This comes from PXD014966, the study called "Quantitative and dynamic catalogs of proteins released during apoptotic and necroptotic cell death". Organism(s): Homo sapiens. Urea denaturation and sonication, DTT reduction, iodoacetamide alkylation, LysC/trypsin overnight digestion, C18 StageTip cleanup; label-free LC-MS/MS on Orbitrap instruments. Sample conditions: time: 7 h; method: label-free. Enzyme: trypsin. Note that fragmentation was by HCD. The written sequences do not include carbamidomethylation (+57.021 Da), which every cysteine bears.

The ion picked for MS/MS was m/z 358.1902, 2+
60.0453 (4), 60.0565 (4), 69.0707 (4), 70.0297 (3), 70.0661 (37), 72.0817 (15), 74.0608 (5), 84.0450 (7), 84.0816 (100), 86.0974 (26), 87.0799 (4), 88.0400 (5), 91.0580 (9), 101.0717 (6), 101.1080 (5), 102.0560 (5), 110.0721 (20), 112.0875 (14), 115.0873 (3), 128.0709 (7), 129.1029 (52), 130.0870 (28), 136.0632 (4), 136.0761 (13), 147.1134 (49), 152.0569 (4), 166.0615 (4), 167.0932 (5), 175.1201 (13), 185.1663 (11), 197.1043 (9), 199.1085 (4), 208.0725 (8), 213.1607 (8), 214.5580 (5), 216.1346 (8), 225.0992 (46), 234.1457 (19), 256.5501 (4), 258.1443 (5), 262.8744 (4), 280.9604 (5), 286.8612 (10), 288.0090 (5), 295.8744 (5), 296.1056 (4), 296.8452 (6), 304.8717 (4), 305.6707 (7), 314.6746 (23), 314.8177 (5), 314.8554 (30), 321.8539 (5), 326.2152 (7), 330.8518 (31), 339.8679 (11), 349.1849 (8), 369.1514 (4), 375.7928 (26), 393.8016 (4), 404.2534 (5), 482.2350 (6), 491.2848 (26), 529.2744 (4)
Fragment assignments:
a1	60.0453
imm. K-NH3	84.0816
imm. L/I	86.0974
imm. K	101.1080
imm. H	110.0721
y1-H2O	129.1029
y1-NH3	130.0870
y1	147.1134
a2	197.1043
y2-H2O	216.1346
b2	225.0992
y2	234.1457
internal-SGL	258.1443
y6-H2O(2+)	305.6707
y6(2+)	314.6746
parent-H2O(2+)	349.1849
b4	369.1514
y4	404.2534
b5	482.2350
y5	491.2848
Top candidate: SHSGLSK
Certainty: 99%
Other contenders: none
Modified residues: none
Chemical formula: C29H50N10O11
Theoretical neutral mass: 714.3661 Da
Explained intensity: 54%
Observed mass: 714.366 Da